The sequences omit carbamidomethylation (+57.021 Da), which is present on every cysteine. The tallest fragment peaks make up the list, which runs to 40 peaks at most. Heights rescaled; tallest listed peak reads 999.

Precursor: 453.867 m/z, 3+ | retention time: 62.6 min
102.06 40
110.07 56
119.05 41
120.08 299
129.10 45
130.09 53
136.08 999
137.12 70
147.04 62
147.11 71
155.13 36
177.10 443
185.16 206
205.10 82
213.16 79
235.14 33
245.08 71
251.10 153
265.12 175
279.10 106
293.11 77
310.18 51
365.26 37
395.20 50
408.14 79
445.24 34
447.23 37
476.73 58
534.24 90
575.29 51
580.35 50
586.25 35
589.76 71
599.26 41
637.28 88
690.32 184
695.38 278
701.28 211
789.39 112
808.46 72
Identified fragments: y1 +K (147.11), y2 +Y (310.18), y3 +H (447.23), y4 +Q (575.29), y5 +D (690.32), y6 +V (789.39), y6^2 (395.20), y7^2 +Y (476.73), y8^2 +D (534.24), b2 +YE (293.11), b3 +D (408.14), y1-H2O (129.10), y1-NH3 (130.09), y9-H2O^2 (589.76), a2 (265.12), internal ED (245.08), internal DY-CO (251.10), internal DY (279.10), E immonium (102.06), H immonium (110.07), Y immonium (136.08)
Call: YEDYVDQHYK
Reliability: very strong, 99%
Formula: C62H82N14O21
Calculated mass: 1358.5779 Da
Bond coverage: 8 of 9
Order taken from the database: Y1-E2

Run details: Origin (species): Homo sapiens. Digestion enzyme: trypsin. The fragmentation method was HCD.